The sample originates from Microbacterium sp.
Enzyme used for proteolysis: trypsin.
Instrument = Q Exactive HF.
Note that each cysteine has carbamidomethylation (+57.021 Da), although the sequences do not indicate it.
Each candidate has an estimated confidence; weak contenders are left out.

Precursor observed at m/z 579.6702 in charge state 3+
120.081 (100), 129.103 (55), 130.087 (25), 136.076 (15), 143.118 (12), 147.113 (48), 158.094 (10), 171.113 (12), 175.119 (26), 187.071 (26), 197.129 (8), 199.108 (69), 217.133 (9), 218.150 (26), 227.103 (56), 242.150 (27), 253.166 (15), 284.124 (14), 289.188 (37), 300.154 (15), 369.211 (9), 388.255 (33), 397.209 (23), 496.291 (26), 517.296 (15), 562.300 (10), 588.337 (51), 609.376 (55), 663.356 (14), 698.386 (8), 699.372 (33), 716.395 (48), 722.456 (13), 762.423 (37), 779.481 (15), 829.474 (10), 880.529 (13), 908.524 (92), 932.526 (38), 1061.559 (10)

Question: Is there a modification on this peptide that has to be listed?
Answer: No, none.

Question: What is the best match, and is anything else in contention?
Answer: LRPELLGEIQAEVAAK
Estimated probability: 0.99
Runners-up: none found

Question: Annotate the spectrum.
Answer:
| m/z | ion |
|---|---|
| 129.103 | y(1)-H2O |
| 130.087 | y(1)-NH3 |
| 143.118 | int(LG-CO) |
| 147.113 | y(1) |
| 171.113 | int(LG) |
| 175.119 | b(3)-H2O^2 |
| 187.071 | int(GE) |
| 199.108 | int(PE-CO) |
| 218.150 | y(2) |
| 227.103 | int(PE) |
| 242.150 | int(IQ) |
| 253.166 | b(2)-NH3 |
| 289.188 | y(3) |
| 300.154 | int(LGE) |
| 388.255 | y(4) |
| 496.291 | b(4) |
| 517.296 | y(5) |
| 588.337 | y(6) |
| 609.376 | b(5) |
| 698.386 | y(7)-H2O |
| 699.372 | y(7)-NH3 |
| 716.395 | y(7) |
| 722.456 | b(6) |
| 779.481 | b(7) |
| 829.474 | y(8) |
| 880.529 | a(8) |
| 908.524 | b(8) |

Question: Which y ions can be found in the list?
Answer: y1, y2, y3, y4, y5, y6, y7 and y8.

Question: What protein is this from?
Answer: Fructose-bisphosphate aldolase (fba, A0A4Y4B516, Microbacterium maritypicum), residues 223 to 238; it is shared, with other genes numbering 1.

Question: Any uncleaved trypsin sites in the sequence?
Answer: The peptide contains none.